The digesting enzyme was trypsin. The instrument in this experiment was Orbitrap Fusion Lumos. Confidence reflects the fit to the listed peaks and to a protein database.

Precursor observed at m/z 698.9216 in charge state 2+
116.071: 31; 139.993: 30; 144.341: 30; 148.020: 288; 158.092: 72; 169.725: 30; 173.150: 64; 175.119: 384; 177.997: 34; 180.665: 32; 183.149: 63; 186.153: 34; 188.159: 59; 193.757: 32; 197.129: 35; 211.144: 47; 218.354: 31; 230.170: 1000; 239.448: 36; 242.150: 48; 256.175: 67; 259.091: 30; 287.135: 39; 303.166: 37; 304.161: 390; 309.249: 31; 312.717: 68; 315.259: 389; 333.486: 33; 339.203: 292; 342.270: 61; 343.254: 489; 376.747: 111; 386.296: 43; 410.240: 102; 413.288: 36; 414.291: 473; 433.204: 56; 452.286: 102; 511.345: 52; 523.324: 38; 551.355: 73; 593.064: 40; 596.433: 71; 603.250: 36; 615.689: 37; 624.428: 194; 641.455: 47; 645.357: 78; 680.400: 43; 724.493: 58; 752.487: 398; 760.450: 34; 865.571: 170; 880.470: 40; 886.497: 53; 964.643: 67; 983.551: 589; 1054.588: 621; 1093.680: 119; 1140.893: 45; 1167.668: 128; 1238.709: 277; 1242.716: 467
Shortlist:
#1 [+229.1629]-IAPIQIVEER: 0.99
Calculated monoisotopic mass: 1395.8289 Da
Bond coverage: 9 of 9
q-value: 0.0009
Measured neutral mass: 1395.829 Da
Order not fixed by the main ion series: none
Fragment matches: 158.09 = y1-NH3, 175.12 = y1, 183.15 = int(PI-CO), 211.14 = int(PI), 230.17 = tag ion, 242.15 = int(IQ), 259.09 = int(EE), 287.14 = y2-NH3, 304.16 = y2, 315.26 = a1, 339.20 = int(PIQ), 343.25 = b1, 386.30 = a2, 410.24 = int(APIQ), 414.29 = b2, 433.20 = y3, 452.29 = int(PIQI), 511.35 = b3, 551.36 = int(PIQIV), 596.43 = a4, 624.43 = b4, 645.36 = y5, 680.40 = int(PIQIVE), 724.49 = a5, 752.49 = b5, 865.57 = b6, 886.50 = y7, 964.64 = b7, 983.55 = y8, 1054.59 = y9, 1093.68 = b8